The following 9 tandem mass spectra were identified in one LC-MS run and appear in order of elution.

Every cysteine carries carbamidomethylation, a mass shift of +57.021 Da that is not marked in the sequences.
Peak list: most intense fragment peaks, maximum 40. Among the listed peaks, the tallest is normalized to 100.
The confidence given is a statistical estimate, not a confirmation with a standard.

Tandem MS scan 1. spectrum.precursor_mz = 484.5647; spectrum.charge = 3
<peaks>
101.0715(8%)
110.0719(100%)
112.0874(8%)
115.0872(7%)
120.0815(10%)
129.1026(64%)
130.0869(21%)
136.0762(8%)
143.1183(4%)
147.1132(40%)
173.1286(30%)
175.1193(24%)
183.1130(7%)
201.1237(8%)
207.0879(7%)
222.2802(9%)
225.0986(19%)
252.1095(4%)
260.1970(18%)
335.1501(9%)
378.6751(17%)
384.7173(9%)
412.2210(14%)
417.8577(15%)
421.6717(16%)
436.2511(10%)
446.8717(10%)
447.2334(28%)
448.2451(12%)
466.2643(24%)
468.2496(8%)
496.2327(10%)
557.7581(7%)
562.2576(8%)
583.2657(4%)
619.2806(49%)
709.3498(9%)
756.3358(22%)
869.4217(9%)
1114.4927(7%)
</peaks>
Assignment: LSHNMLHGDGTNR [near certain]
Error: -0.9 ppm | Measured neutral mass: 1450.672 Da | Residues the ladder does not order: N4-M5, G10-N12
Assignments: 110.0719 = imm H; 619.2806 = y6; 173.1286 = a2; 447.2334 = y4; 175.1193 = y1; 756.3358 = y7; 225.0986 = internal SH; 378.6751 = y7^2+; 417.8577 = y11^3+; 496.2327 = internal HNML; 446.8717 = y12^3+; 869.4217 = y8; 562.2576 = y5; 112.0874 = imm R-NH3; 201.1237 = b2; 1114.4927 = y10; 207.0879 = internal SH-H2O; 557.7581 = y10^2+; 183.1130 = b2-H2O; 252.1095 = internal HN; 583.2657 = b5

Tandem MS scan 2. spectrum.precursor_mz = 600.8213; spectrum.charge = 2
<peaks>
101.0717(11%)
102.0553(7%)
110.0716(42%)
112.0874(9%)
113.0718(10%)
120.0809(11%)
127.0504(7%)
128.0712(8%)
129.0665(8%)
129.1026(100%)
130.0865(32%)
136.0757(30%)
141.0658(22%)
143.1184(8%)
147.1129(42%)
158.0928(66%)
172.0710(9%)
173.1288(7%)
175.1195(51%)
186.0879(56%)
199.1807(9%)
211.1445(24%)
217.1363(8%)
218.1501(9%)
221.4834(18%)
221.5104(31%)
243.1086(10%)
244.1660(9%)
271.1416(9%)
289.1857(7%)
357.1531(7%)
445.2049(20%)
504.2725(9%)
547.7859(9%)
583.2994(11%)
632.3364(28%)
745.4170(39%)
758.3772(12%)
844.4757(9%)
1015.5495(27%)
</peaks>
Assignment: NAGNVIQQSAAK [near certain]
Error: +1.8 ppm | Measured neutral mass: 1199.628 Da | Residues the ladder does not order: N1-A2, Q8-S9
Assignments: 129.1026 = y1-H2O; 158.0928 = a2; 186.0879 = b2; 147.1129 = y1; 745.4170 = y7; 130.0865 = y1-NH3; 632.3364 = y6; 1015.5495 = y10; 101.0717 = imm Q; 243.1086 = b3; 844.4757 = y8; 172.0710 = internal GN; 504.2725 = y5; 218.1501 = y2; 271.1416 = internal GNV; 129.0665 = internal AG; 357.1531 = b4; 289.1857 = y3

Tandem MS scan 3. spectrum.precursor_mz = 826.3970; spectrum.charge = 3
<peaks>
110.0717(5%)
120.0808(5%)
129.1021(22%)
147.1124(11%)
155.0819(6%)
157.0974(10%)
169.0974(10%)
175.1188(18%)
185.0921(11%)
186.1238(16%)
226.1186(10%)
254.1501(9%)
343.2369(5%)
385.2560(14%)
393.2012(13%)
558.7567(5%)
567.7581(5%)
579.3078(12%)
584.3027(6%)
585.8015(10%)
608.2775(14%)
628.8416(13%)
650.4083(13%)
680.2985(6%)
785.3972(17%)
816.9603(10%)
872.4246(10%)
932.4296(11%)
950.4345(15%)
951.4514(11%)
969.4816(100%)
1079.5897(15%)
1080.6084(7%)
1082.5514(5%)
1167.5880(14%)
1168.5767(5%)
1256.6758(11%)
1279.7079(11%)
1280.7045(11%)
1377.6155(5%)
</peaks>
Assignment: PASGHGTPASSPSSSSLPSPMSPTPR [very likely]
Error: +1.6 ppm | Measured neutral mass: 2476.169 Da | Residues the ladder does not order: P1-A2, S3-T7, P8-S11, P12-S13, P20-P25
Assignments: 969.4816 = y9; 175.1188 = y1; 785.3972 = y7; 950.4345 = b11; 608.2775 = b7; 393.2012 = y7^2+; 932.4296 = b11-H2O; 185.0921 = internal SP; 169.0974 = b2; 872.4246 = y8; 157.0974 = internal SP-CO; 558.7567 = b13-H2O^2+; 567.7581 = b13^2+; 110.0717 = imm H; 1377.6155 = b16-H2O; 1082.5514 = y10

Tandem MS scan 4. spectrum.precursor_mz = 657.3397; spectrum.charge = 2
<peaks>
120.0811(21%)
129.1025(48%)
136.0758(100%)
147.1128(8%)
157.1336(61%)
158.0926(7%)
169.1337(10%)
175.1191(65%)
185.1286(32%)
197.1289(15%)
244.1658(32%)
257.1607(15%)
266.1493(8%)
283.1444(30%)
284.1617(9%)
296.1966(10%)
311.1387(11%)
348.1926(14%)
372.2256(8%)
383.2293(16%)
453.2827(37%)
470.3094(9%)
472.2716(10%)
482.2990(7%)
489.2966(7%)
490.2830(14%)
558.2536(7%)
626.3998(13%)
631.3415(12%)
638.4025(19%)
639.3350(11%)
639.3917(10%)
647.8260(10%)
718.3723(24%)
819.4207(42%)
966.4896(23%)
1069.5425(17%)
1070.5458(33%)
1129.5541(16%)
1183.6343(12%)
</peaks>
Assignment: AIYFTSGTTGAPK [near certain]
Error: -1.1 ppm | Measured neutral mass: 1312.665 Da | Residues the ladder does not order: A1-I2, G7-T9, G10-A11
Assignments: 136.0758 = imm Y; 157.1336 = a2; 129.1025 = y1-H2O; 819.4207 = y9; 185.1286 = b2; 244.1658 = y2; 283.1444 = internal YF-CO; 718.3723 = y8; 966.4896 = y10; 120.0811 = imm F; 1129.5541 = y11; 348.1926 = b3; 631.3415 = y7; 311.1387 = internal YF; 372.2256 = y4; 147.1128 = y1

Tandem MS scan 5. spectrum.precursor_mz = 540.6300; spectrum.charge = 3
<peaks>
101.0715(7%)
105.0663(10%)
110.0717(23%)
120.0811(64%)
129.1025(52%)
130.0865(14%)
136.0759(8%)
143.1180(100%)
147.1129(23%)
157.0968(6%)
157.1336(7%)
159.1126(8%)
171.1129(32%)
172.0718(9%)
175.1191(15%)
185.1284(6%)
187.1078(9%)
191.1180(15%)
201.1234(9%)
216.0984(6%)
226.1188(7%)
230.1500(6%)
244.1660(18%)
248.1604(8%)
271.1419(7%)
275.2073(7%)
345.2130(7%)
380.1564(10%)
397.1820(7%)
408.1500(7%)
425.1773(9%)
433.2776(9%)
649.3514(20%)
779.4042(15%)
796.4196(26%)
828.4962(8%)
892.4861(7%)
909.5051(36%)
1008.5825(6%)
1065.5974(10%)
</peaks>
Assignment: GIVGNNGVLFSESAKK [near certain]
Error: +0.2 ppm | Measured neutral mass: 1618.868 Da | Residues the ladder does not order: G1-I2, V3-N6, S11-E12, S13-A14
Assignments: 143.1180 = a2; 120.0811 = imm F; 129.1025 = y1-H2O; 909.5051 = y8; 171.1129 = b2; 796.4196 = y7; 147.1129 = y1; 649.3514 = y6; 130.0865 = y1-NH3; 1065.5974 = y10; 433.2776 = y4; 172.0718 = internal GN; 271.1419 = internal VGN; 892.4861 = y8-NH3; 275.2073 = y2; 157.0968 = internal VG; 1008.5825 = y9

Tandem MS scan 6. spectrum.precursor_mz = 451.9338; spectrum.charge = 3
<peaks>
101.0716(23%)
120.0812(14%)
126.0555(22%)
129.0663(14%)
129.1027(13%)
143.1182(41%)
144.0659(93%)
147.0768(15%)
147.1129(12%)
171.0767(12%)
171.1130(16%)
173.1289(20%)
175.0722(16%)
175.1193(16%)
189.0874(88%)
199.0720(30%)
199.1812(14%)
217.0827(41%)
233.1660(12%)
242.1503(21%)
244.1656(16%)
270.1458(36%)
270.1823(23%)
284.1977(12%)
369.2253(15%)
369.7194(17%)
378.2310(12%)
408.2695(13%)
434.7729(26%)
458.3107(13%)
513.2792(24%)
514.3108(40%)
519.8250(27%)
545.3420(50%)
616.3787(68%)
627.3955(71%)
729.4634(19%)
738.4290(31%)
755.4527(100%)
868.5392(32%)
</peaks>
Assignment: N(deam)TVGLIQLNRPK [near certain]
Error: +1.5 ppm | Measured neutral mass: 1352.780 Da | Residues the ladder does not order: N1-T2, G4-L5, N9-R10
Assignments: 755.4527 = y6; 189.0874 = a2; 627.3955 = y5; 217.0827 = b2; 143.1182 = internal GL-CO; 514.3108 = y4; 868.5392 = y7; 738.4290 = y6-NH3; 199.0720 = b2-H2O; 519.8250 = y9^2+; 434.7729 = y7^2+; 270.1823 = internal VGL; 101.0716 = imm Q; 242.1503 = internal IQ; 369.7194 = y6-NH3^2+; 171.1130 = internal GL; 244.1656 = y2; 129.1027 = y1-H2O; 284.1977 = internal GLI; 378.2310 = y6^2+; 147.1129 = y1

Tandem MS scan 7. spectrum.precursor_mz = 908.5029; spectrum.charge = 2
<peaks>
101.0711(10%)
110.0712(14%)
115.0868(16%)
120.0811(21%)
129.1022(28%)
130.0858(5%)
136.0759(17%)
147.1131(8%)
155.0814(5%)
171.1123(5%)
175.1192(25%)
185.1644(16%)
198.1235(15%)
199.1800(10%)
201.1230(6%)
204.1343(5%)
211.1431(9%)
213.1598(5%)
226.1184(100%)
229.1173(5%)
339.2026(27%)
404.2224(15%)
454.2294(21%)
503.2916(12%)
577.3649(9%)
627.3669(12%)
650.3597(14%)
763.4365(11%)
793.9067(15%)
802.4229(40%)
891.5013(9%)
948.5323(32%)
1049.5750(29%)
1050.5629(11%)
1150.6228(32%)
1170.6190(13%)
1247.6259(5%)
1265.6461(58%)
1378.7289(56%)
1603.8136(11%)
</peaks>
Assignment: VLPQIDTTGQLFVQTR [near certain]
Error: +1.2 ppm | Measured neutral mass: 1814.991 Da | Residues the ladder does not order: V1-L2, P3-Q4, Q14-T15
Assignments: 226.1184 = internal PQ; 1265.6461 = y11; 1378.7289 = y12; 802.4229 = y14^2+; 1150.6228 = y10; 948.5323 = y8; 1049.5750 = y9; 339.2026 = internal LPQ; 175.1192 = y1; 120.0811 = imm F; 454.2294 = internal PQID; 185.1644 = a2; 793.9067 = y14-NH3^2+; 198.1235 = internal PQ-CO; 404.2224 = y3; 650.3597 = y5; 503.2916 = y4; 1603.8136 = y14; 763.4365 = y6; 101.0711 = imm Q; 891.5013 = y7; 211.1431 = internal LP; 201.1230 = internal ID-CO; 213.1598 = b2; 1247.6259 = y11-H2O; 229.1173 = internal ID

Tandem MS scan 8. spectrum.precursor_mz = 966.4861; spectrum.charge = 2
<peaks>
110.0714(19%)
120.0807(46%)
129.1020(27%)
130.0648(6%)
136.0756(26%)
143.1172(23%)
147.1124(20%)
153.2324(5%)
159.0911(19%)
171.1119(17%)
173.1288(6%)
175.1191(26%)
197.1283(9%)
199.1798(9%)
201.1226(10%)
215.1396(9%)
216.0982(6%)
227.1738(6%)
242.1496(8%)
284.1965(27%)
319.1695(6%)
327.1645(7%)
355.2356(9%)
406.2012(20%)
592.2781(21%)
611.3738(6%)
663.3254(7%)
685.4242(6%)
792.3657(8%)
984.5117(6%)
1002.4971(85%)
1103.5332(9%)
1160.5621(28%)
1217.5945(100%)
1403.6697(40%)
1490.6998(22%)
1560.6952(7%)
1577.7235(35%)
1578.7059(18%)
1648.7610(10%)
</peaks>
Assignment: GLIASSWGGTPIEAWSSGR [near certain]
Error: +2.0 ppm | Measured neutral mass: 1930.958 Da | Residues the ladder does not order: G1-L2, P11-I12, S17-G18
Assignments: 1217.5945 = y12; 1002.4971 = y9; 1403.6697 = y13; 1577.7235 = y15; 1160.5621 = y11; 284.1965 = b3; 175.1191 = y1; 143.1172 = a2; 1490.6998 = y14; 592.2781 = y5; 406.2012 = y4; 159.0911 = imm W; 171.1119 = b2; 1648.7610 = y16; 355.2356 = b4; 1103.5332 = y10; 199.1798 = internal LI-CO; 792.3657 = y7; 1560.6952 = y15-NH3; 663.3254 = y6; 227.1738 = internal LI; 319.1695 = y3; 216.0982 = internal GGT

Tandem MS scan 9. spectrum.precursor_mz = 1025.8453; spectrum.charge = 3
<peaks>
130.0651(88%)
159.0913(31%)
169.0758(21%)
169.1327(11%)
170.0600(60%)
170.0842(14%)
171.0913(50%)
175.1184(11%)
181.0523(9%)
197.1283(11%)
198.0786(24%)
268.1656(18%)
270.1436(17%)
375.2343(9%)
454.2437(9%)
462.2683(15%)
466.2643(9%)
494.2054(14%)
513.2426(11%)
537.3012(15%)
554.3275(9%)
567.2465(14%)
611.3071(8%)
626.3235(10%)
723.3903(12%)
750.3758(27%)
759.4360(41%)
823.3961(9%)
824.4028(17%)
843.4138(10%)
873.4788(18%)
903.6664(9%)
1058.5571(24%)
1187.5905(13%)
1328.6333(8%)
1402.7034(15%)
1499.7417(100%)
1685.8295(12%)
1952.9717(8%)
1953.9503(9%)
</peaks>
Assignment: (ac)-WLNANNVPATPVAWPSQEGQNPSLSSIR [very likely]
Error: -2.3 ppm | Measured neutral mass: 3074.514 Da | Residues the ladder does not order: W1-T10, P11-A13, S16-Q17, G19-Q20, P22-L24, S26-I27
Assignments: 1499.7417 = y14; 759.4360 = y7; 159.0913 = imm W; 750.3758 = y14^2+; 1058.5571 = y10; 268.1656 = internal VPA; 873.4788 = y8; 270.1436 = internal PAT; 462.2683 = y4; 537.3012 = internal PATPVA; 1402.7034 = y13; 1187.5905 = y11; 1685.8295 = y15; 197.1283 = internal VP; 175.1184 = y1; 169.1327 = internal VP-CO; 843.4138 = y15^2+; 466.2643 = internal PATPV; 375.2343 = y3; 454.2437 = internal PVAW; 1952.9717 = y18

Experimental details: The biological material was derived from Homo sapiens. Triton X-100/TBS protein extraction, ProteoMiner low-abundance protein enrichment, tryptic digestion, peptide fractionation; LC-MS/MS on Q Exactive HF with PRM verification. The sample: material: liver tissue; method: LC-MS/MS, Q Exactive HF. Which fragmentation method? HCD.